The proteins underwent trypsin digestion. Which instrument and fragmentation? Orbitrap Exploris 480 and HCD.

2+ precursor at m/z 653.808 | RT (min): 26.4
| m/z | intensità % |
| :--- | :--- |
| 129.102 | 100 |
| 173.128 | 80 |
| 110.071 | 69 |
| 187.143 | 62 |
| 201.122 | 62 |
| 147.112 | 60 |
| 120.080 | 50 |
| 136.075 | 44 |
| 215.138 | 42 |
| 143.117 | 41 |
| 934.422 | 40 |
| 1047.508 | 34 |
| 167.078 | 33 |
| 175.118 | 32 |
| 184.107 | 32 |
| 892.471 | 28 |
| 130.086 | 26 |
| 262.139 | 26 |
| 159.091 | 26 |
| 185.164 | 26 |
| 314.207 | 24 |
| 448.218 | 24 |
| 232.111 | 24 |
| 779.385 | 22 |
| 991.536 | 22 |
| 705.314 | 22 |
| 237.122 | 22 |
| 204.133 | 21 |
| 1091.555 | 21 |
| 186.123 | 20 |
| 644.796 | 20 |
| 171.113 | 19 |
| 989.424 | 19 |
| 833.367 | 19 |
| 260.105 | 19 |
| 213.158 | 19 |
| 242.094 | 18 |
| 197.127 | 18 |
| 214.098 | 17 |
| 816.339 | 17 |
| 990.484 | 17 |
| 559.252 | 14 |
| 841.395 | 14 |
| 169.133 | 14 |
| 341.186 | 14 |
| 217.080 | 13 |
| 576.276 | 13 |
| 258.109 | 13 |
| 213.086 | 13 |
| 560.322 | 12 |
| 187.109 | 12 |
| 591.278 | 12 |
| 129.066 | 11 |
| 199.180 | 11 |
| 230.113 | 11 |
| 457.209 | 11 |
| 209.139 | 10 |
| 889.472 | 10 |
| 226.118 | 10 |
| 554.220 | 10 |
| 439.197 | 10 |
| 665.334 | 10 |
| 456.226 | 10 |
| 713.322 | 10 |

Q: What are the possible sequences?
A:
1. QMLTQEQWDK, probability 99%

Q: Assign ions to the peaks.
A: 129.10 [y1-18], 130.09 [y1-17], 147.11 [y1], 159.09 [imm(W)], 232.11 [a2], 242.09 [b2-18], 260.11 [b2], 262.14 [y2], 448.22 [y3], 456.23 [b4-18], 457.21 [b4-17], 559.25 [y4-17], 576.28 [y4], 644.80 [parent-18(2+)], 705.31 [y5], 713.32 [b6-18], 816.34 [y6-17], 833.37 [y6], 934.42 [y7], 1047.51 [y8]

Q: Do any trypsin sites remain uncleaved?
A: No missed cleavages.

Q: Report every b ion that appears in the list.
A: b2.

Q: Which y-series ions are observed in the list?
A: y1, y2, y3, y4, y5, y6, y7 and y8.

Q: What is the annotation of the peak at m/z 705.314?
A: m/z 705.314 is labelled y5, which refers to the last 5 residues (EQWDK), charge 1+.